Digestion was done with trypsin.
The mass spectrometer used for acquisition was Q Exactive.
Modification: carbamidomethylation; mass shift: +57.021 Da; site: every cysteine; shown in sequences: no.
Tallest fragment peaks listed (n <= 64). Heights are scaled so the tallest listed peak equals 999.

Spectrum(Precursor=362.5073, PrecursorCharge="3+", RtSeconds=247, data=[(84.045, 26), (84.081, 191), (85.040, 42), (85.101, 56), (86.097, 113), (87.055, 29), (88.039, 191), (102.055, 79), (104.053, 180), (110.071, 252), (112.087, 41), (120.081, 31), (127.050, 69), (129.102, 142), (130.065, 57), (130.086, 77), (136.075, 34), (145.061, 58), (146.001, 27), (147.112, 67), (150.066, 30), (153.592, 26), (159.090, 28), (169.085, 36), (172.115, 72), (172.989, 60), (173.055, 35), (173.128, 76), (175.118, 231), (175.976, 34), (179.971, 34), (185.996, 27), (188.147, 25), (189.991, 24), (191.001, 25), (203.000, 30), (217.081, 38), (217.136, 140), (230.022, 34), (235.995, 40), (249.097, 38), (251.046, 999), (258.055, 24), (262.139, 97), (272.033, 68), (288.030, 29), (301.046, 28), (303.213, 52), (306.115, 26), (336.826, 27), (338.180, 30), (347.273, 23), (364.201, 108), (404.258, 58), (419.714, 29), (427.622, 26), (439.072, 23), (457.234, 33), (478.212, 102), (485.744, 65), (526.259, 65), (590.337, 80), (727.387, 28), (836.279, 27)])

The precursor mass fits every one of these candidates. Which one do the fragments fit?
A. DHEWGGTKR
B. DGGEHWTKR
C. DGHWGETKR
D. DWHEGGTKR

Selected: B, DGGEHWTKR. Per candidate, the matched b and y ions number 5 for A, 9 for B, 7 for C and 4 for D.

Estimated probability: 99%
Fragment matches: 84.045 immonium E-H2O, 84.081 immonium K-NH3, 88.039 a1, 102.055 immonium E, 110.071 immonium H, 112.087 immonium R-NH3, 145.061 a2, 159.090 immonium W, 173.055 b2, 175.118 y1, 303.213 y2, 364.201 y5^2, 404.258 y3, 419.714 y6-H2O^2, 457.234 y7^2, 485.744 y8^2, 590.337 y4, 727.387 y5